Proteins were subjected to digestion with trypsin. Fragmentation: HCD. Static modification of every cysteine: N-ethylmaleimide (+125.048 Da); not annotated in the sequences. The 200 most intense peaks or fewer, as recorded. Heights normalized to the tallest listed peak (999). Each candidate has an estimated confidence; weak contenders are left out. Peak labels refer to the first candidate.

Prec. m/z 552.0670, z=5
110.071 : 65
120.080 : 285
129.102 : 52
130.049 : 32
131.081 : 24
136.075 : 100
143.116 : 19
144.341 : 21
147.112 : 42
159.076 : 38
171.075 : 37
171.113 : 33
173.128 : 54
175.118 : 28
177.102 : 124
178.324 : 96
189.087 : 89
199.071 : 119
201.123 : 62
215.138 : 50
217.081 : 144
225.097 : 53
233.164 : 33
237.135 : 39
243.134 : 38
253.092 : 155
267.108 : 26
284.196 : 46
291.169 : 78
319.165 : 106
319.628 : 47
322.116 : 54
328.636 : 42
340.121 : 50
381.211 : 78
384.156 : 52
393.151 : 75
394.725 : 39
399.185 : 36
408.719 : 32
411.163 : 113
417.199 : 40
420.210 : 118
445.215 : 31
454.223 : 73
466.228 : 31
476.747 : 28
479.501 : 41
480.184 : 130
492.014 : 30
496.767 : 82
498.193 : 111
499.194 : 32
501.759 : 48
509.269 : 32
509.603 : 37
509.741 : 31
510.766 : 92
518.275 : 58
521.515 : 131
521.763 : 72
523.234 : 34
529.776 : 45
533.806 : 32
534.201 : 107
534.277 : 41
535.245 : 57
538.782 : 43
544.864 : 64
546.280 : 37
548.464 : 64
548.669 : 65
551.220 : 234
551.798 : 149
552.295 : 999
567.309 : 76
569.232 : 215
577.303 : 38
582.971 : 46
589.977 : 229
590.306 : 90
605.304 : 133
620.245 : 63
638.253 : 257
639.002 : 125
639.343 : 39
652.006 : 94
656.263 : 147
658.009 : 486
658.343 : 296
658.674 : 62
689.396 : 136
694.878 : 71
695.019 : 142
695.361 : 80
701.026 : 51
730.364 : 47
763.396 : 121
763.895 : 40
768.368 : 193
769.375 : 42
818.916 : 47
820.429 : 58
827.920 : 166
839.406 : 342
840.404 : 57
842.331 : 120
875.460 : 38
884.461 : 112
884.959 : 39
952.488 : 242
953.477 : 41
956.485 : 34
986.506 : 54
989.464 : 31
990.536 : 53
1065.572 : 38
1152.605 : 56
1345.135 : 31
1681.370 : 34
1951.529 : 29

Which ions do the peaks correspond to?
| m/z | ion |
|---|---|
| 110.07 | imm. H |
| 120.08 | imm. F |
| 129.10 | y1-H2O+ |
| 131.08 | int SA-CO |
| 136.08 | imm. Y |
| 147.11 | y1+ |
| 159.08 | int SA |
| 173.13 | int SL-CO |
| 189.09 | int SE-CO |
| 199.07 | int SE-H2O |
| 201.12 | int SL |
| 215.14 | int LE-CO |
| 217.08 | int SE |
| 225.10 | a2+ |
| 237.14 | int HV |
| 243.13 | int LE |
| 253.09 | b2+ |
| 267.11 | int EH |
| 319.63 | b7-H2O++ |
| 322.12 | b3-H2O+ |
| 328.64 | b7++ |
| 340.12 | b3+ |
| 381.21 | y3+ |
| 384.16 | b8-H2O++ |
| 411.16 | b4+ |
| 420.21 | y7++ |
| 476.75 | y8++ |
| 480.18 | b5-H2O+ |
| 498.19 | b5+ |
| 499.19 | b5+ M+1 |
| 509.27 | y13+++ |
| 509.60 | y13+++ M+1 |
| 518.28 | y4+ |
| 548.46 | p-H2O^5 |
| 548.67 | p-NH3^5 |
| 569.23 | b6+ |
| 589.98 | y15+++ |
| 590.31 | y15+++ M+1 |
| 605.30 | y5+ |
| 638.25 | b7-H2O+ |
| 639.00 | y16+++ |
| 656.26 | b7+ |
| 658.01 | y17+++ |
| 658.34 | y17+++ M+1 |
| 658.67 | y17+++ M+2 |
| 694.88 | y12++ |
| 701.03 | y18+++ |
| 763.40 | y13++ |
| 763.90 | y13++ M+1 |
| 768.37 | y6+ |
| 769.38 | y6+ M+1 |
| 818.92 | y14-H2O++ |
| 827.92 | y14++ |
| 839.41 | y7+ |
| 840.40 | y7+ M+1 |
| 842.33 | b9+ |
| 875.46 | y15-H2O++ |
| 884.46 | y15++ |
| 884.96 | y15++ M+1 |
| 952.49 | y8+ |
| 986.51 | y17++ |
| 1065.57 | y9+ |
| 1152.61 | y10+ |

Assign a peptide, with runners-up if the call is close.
DHSASASEGFLEHVHSLLAYSHSFK
P(correct): 99%

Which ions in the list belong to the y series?
y1, y3, y4, y5, y6, y7, y8, y9, y10, y12, y13, y14, y15, y16, y17 and y18.

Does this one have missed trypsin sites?
There are none.

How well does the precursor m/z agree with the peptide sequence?
The error is -0.2 ppm relative to the theoretical m/z of 552.0671.

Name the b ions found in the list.
b2, b3, b4, b5, b6, b7 and b9.